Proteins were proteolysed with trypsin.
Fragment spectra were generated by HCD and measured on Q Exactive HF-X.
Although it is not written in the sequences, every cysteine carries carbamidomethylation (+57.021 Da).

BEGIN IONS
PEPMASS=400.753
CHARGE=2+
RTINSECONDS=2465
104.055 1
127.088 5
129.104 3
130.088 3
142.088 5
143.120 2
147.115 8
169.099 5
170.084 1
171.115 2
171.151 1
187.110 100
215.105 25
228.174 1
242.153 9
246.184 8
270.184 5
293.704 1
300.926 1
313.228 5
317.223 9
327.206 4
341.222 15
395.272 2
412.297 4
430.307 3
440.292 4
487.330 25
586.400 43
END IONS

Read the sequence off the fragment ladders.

The precursor m/z of 400.753 at charge 2+ translates to a neutral mass of 799.491 Da.

Beginning at water plus a proton (19.018), read the y ions from the C-terminus:
y1 147.115: +128.097 = K
y2 246.184: +99.069 = V
y3 317.223: +71.039 = A
y4 430.307: +113.084 = L/I
y5 487.330: +57.023 = G
y6 586.400: +99.070 = V
How far from the last y ion to MH+? 214.10 = possibly D + V

Sequence with mass gaps: {214.10}VGLAVK. Any L could be I.

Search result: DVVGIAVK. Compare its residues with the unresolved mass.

214.10: DV, 214.095 by calculation
Total: 799.480 Da calculated, 799.491 Da from the precursor.

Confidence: 0.99
Annotated peaks: {"y1-H2O": 129.10, "y1-NH3": 130.09, "internal GI-CO": 143.12, "y1": 147.12, "internal GI": 171.12, "a2": 187.11, "b2": 215.11, "y2-H2O": 228.17, "internal GIA": 242.15, "y2": 246.18, "internal VGI": 270.18, "y6 2+": 293.70, "y3": 317.22, "internal VGIA": 341.22, "y4-H2O": 412.30, "y4": 430.31, "y5": 487.33, "y6": 586.40}